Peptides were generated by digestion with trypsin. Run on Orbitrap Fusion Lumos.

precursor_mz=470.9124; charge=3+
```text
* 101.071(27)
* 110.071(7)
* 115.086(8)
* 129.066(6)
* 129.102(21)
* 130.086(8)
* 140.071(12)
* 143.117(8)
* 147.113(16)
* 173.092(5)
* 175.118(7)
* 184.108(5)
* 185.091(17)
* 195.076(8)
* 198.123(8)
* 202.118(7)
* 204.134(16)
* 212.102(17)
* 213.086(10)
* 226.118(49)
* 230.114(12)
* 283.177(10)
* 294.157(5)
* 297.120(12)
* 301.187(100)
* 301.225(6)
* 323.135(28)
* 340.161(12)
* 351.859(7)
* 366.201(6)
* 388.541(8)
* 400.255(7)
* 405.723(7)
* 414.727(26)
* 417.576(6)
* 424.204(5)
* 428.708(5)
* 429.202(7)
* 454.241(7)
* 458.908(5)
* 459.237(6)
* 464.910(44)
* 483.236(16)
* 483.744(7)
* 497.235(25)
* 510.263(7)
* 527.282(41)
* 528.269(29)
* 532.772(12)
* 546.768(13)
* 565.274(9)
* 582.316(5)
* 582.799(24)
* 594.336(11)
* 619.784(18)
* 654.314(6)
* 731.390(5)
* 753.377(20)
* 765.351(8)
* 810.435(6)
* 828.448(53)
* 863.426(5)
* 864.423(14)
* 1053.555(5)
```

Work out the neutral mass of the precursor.
Mass (neutral) 1409.715 Da, computed as (m/z − 1.00728) × 3.

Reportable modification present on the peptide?
None.

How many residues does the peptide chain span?
It has 13 residues.

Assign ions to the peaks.
y1 +K 147.113
y2 +G 204.134
y3 +P 301.187
y4 +V 400.255
y6 +GH 594.336
y7 +H 731.390
y7^2 366.201
y8 +P 828.448
y8^2 414.727
y10 +PQ 1053.555
y10^2 527.282
y10^3 351.859
b2 +QT 230.114
y1-18 129.102
y1-17 130.086
y3-18 283.177
y11-17^2 582.799
b2-18 212.102
b2-17 213.086
b3-18 340.161
b5-18 565.274
b8-18^2 428.708
b8-17^2 429.202
b9-18^2 497.235
b10-18^2 546.768
a1 101.071
a2 202.118
precursor-18^3 464.910
QP-28 internal 198.123
QP internal 226.118
GHV internal 294.157
PHGHV internal 528.269
PQPHGH internal 654.314
H immonium 110.071

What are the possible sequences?
QTQPQPHGHVPGK (confident)